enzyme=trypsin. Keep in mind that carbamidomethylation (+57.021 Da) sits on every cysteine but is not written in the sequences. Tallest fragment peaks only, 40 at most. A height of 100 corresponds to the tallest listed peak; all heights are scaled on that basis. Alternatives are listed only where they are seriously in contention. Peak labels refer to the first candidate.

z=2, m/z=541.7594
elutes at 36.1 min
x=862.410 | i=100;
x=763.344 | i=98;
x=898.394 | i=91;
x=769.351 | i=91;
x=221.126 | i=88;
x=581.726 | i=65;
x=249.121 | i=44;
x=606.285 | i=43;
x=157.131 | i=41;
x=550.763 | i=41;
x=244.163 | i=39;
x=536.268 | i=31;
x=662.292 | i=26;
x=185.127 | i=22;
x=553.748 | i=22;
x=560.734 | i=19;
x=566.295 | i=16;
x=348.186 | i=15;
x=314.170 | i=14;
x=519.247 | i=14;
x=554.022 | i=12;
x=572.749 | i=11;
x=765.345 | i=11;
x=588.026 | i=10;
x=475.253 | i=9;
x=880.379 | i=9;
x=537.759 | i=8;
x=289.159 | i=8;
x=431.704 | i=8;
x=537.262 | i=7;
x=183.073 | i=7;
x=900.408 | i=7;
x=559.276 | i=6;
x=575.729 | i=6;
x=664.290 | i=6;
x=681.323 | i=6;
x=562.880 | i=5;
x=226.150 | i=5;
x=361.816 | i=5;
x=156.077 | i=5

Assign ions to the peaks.
m/z 289.159: y(2)+ +NR
m/z 519.247: y(4)+ +TE
m/z 606.285: y(5)+ +S
m/z 769.351: y(6)+ +Y
m/z 898.394: y(7)+ +E
m/z 185.127: b(2)+ +AL
m/z 314.170: b(3)+ +E
m/z 880.379: y(7)-H2O+
m/z 157.131: a(2)+

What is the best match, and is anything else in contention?
ALEYSTENR
Match confidence: high, 99%